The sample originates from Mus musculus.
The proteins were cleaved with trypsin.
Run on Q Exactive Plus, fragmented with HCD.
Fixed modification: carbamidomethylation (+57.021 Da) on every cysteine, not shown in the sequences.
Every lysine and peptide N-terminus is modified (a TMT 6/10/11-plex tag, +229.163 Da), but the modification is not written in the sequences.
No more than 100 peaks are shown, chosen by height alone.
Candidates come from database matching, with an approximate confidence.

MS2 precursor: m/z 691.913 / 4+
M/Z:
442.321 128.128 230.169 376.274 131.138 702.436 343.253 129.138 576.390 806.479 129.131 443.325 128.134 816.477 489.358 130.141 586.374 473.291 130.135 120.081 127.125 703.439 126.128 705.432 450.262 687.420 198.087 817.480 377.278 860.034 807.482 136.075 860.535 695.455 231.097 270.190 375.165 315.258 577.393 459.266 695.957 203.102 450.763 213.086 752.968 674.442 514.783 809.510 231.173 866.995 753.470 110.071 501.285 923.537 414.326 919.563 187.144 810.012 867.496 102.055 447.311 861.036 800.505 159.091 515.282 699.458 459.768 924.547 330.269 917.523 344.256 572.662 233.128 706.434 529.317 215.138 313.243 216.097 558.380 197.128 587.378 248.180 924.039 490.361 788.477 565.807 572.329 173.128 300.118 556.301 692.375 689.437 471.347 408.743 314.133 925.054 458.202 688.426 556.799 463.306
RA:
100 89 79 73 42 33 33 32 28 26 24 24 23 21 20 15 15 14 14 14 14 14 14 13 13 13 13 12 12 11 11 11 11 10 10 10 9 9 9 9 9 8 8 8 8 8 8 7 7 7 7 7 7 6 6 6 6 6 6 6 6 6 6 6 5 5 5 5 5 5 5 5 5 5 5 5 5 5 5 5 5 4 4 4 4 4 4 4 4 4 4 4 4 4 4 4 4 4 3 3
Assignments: 102.055 (E immonium) | 126.128 (reporter ion) | 127.125 (reporter ion) | 128.128 (reporter ion) | 128.134 (reporter ion) | 129.131 (reporter ion) | 129.138 (reporter ion) | 130.135 (reporter ion) | 130.141 (reporter ion) | 131.138 (reporter ion) | 136.075 (Y immonium) | 187.144 (internal-TL-CO) | 197.128 (internal-VP) | 198.087 (internal-NT-H2O) | 203.102 (internal-TE-CO) | 213.086 (internal-TE-H2O) | 215.138 (internal-TL) | 216.097 (internal-NT) | 230.169 (whole tag) | 231.097 (internal-TE) | 231.173 (whole tag isotope) | 315.258 (a1) | 343.253 (b1) | 344.256 (b1 isotope) | 375.165 (internal-PYN) | 376.274 (y1) | 377.278 (y1 isotope) | 414.326 (a2) | 442.321 (b2) | 443.325 (b2 isotope) | 471.347 (y2-H2O) | 473.291 (internal-DK) | 489.358 (y2) | 490.361 (y2 isotope) | 558.380 (y3-H2O) | 576.390 (y3) | 577.393 (y3 isotope) | 586.374 (internal-LDK) | 587.378 (internal-LDK isotope) | 674.442 (a4) | 687.420 (y4-H2O) | 688.426 (y4-H2O isotope) | 695.455 (y8 2+) | 695.957 (y8 2+ isotope) | 699.458 (internal-LDKL) | 702.436 (b4) | 703.439 (b4 isotope) | 705.432 (y4) | 706.434 (y4 isotope) | 752.968 (y9 2+) | 753.470 (y9 2+ isotope) | 800.505 (y10-H2O 2+) | 806.479 (y5) | 807.482 (y5 isotope) | 809.510 (y10 2+) | 810.012 (y10 2+ isotope) | 816.477 (b5) | 817.480 (b5 isotope) | 860.034 (y11 2+) | 860.535 (y11 2+ isotope) | 861.036 (y11 2+ 2nd isotope) | 866.995 (b11 2+) | 867.496 (b11 2+ isotope) | 917.523 (b6) | 919.563 (y6) | 923.537 (b12 2+) | 924.039 (b12 2+ isotope) | 924.547 (b12 2+ 2nd isotope) | 925.054 (b12 2+ 3rd isotope)
Match: IVPYNTETLDKLLTESLK
Confidence in the match: almost certain
Also possible: none
Matched intensity: 86% | Bond coverage: 16 of 17 | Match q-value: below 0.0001 | Protein match: Phosphoinositide 3-kinase adapter protein 1 (Pik3ap1, Q9EQ32) | Location: 290-307 | Taxon: Mus musculus | Order not fixed by the main ion series: P3-Y4